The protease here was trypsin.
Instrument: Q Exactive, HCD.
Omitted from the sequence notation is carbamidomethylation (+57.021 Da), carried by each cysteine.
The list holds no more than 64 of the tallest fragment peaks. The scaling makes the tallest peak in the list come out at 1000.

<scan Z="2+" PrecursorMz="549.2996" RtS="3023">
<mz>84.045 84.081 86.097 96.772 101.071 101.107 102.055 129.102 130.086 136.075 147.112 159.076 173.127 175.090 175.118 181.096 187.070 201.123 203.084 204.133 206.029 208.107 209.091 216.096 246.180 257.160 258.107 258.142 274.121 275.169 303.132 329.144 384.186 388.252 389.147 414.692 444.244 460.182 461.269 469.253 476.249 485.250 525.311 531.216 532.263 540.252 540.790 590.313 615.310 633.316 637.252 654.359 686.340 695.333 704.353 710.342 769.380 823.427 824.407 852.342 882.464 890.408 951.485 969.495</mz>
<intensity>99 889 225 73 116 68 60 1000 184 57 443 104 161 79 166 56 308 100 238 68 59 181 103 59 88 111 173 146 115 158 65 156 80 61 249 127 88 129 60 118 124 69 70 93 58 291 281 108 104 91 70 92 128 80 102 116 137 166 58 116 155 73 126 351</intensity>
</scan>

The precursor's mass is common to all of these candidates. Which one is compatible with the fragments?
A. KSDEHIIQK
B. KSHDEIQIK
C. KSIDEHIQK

The answer is C, KSIDEHIQK.

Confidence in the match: very high, 99%
Explained peaks: y1 147.112 | y2 275.169 | y3 388.252 | y4 525.311 | y5 654.359 | y6 769.380 | y7 882.464 | y8 969.495 | y8^2 485.250 | b4 444.244 | b6 710.342 | b7 823.427 | b8 951.485 | b8^2 476.249 | y1-18 129.102 | y1-17 130.086 | y2-18 257.160 | y2-17 258.142 | a1 101.107 | prec-17^2 540.790 | imm E-18 84.045 | imm K-17 84.081 | imm L/I 86.097 | imm Q 101.071 | imm E 102.055